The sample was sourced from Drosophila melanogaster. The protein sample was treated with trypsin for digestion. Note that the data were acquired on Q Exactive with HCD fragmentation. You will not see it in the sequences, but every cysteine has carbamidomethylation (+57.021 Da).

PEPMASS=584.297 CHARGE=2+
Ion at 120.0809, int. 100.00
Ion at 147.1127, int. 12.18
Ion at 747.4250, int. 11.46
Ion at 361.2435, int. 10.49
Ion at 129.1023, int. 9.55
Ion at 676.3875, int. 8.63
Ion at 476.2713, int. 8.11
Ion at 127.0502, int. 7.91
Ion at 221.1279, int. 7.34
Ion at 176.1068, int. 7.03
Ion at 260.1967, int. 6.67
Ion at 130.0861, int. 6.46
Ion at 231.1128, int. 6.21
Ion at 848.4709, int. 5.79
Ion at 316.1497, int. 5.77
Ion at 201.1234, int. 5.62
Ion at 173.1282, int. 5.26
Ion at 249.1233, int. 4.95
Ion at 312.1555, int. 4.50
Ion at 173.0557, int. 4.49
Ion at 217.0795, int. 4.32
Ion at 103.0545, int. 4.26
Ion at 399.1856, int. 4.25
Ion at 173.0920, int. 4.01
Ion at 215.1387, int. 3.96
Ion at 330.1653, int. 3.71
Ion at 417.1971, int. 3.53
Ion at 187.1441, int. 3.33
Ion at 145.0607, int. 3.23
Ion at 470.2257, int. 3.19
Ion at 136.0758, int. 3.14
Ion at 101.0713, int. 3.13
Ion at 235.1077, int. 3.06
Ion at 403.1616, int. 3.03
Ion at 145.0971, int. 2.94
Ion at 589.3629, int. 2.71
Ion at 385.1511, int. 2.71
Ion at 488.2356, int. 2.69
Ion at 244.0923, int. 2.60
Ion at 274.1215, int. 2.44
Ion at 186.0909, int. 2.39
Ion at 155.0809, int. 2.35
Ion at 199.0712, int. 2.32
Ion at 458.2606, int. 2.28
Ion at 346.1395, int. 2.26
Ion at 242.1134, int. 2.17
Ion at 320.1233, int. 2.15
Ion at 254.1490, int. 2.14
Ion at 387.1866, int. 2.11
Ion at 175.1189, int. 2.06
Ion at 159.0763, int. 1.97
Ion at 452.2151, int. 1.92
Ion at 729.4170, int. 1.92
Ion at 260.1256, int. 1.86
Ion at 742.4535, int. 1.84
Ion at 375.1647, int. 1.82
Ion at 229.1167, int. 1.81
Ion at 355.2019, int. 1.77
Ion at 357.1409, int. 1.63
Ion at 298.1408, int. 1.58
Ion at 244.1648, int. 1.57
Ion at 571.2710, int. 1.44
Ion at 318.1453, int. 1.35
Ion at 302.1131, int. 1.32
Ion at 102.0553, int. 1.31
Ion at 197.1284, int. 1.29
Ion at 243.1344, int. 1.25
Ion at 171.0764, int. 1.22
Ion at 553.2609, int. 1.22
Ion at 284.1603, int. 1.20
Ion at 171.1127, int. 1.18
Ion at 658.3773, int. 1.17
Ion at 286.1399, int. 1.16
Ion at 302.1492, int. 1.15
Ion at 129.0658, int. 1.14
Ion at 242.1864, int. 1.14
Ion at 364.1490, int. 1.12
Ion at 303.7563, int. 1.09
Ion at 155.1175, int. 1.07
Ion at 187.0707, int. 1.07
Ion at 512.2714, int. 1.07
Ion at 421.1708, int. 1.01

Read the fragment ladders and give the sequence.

The 2+ precursor at m/z 584.297 corresponds to a neutral mass of 1166.579 Da.

From a start of water plus a proton (19.018), the y ions read from the C-terminal end:
y1 147.1127: +128.0949 = K
y2 260.1967: +113.0840 = L/I
y3 361.2435: +101.0468 = T
y4 476.2713: +115.0278 = D
y6 676.3875: +200.1162 = a gap, perhaps L/I + S, or T + V
y7 747.4250: +71.0375 = A
y8 848.4709: +101.0459 = T
Subtract the last y ion from the whole peptide (MH+): 319.12 = a gap (residues unknown)

b series | from N-terminus | start H+ (1.007):
b2 173.0557: +172.0484 = a gap, perhaps D + G
b3 320.1233: +147.0676 = F
b4 421.1708: +101.0475 = T

That gives [172.0484]FTA[200.1162]DTLK; these steps do not settle the rest. Each L may be isoleucine.

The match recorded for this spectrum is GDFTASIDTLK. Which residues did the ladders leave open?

172.0484 = GD (calculated 172.048)
200.1162 = SI (calculated 200.116)
Its calculated mass is 1166.582 Da, and the precursor gives 1166.579.

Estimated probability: 0.99
Assigned peaks: 120.0809 (imm(F)), 147.1127 (y1+), 747.4250 (y7+), 361.2435 (y3+), 129.1023 (y1-H2O+), 676.3875 (y6+), 476.2713 (y4+), 221.1279 (int FT-CO), 260.1967 (y2+), 130.0861 (y1-NH3+), 231.1128 (int FT-H2O), 848.4709 (y8+), 316.1497 (int SID), 201.1234 (int SI), 173.1282 (int SI-CO), 249.1233 (int FT), 312.1555 (int IDT-H2O), 173.0557 (b2+), 217.0795 (int DT), 173.0920 (int TA), 215.1387 (int TL), 330.1653 (int IDT), 417.1971 (int SIDT), 187.1441 (int TL-CO), 145.0607 (a2+), 403.1616 (b4-H2O+), 145.0971 (int TA-CO), 155.0809 (int TA-H2O), 199.0712 (int DT-H2O), 458.2606 (y4-H2O+), 346.1395 (int DFT-H2O), 242.1134 (int TAS-H2O), 320.1233 (b3+), 387.1866 (int ASID), 159.0763 (int AS), 729.4170 (y7-H2O+), 260.1256 (int TAS), 229.1167 (int ID), 298.1408 (int SID-H2O), 302.1131 (b3-H2O+), 197.1284 (int TL-H2O), 658.3773 (y6-H2O+), 242.1864 (y2-H2O+), 364.1490 (int DFT), 421.1708 (b4+)